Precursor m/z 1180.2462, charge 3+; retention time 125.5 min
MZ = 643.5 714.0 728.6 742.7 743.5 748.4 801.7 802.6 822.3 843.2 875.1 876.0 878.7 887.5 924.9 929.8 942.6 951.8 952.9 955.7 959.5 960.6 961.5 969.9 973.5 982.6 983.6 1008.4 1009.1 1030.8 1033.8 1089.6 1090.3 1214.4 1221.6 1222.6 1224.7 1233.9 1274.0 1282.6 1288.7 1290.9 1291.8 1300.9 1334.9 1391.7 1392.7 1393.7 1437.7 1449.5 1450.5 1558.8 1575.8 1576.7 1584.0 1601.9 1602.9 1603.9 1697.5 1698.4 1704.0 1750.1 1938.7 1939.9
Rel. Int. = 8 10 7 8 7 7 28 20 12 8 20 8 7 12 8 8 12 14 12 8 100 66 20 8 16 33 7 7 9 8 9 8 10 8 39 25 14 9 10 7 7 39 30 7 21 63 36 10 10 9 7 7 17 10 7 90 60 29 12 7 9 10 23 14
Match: EM[Oxidation]RPQSVEVDSSTIGASFPIGLFDPNTGEQSVK
Assignment confidence: 0.90
Theoretical neutral mass: 3537.6933 Da
Explained intensity: 61%
Cleavages seen: 9 of 32
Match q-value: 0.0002
Protein match: FHA domain-containing protein (B9G79_15965, A0A1Z3NBY4)
Taxon: Bdellovibrio bacteriovorus
Order taken from the database: E1-E8, V9-S12, T13-I14, G15-S17, P19-I20, G21-L22, F23-D24, P25-N26, T27-K33
Assigned peaks:
748.4 y7
801.7 y15++
875.1 y16++
942.6 y9-NH3
959.5 y9
960.6 y9 isotope
969.9 b18++
973.5 b8
982.6 y19++
1009.1 b19-H2O++
1089.6 y21++
1221.6 y11
1222.6 y11 isotope
1290.9 b24++
1391.7 y13
1392.7 y13 isotope
1437.7 b27-H2O++
1558.8 b14-NH3
1575.8 b14
1576.7 b14 isotope
1584.0 y15-H2O
1601.9 y15
1602.9 y15 isotope

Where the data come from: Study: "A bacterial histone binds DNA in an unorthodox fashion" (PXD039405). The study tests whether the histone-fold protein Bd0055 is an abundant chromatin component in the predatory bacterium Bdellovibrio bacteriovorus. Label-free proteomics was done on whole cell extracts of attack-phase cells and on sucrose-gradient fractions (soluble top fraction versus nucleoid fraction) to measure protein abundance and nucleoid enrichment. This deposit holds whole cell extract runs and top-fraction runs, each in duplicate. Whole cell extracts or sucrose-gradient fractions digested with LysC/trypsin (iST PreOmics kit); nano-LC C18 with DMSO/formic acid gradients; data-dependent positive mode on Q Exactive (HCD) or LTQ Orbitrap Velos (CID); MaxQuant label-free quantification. Experimental condition: organism: Bdellovibrio bacteriovorus; material: cells; extract: sucrose gradient top fraction (soluble cytosolic proteins); method: LTQ Orbitrap Velos, CID, 120 min stepped gradient. The proteins were cleaved with trypsin. Which fragmentation method? CID. Fragments were measured at unit resolution, so match them within 0.5 m/z.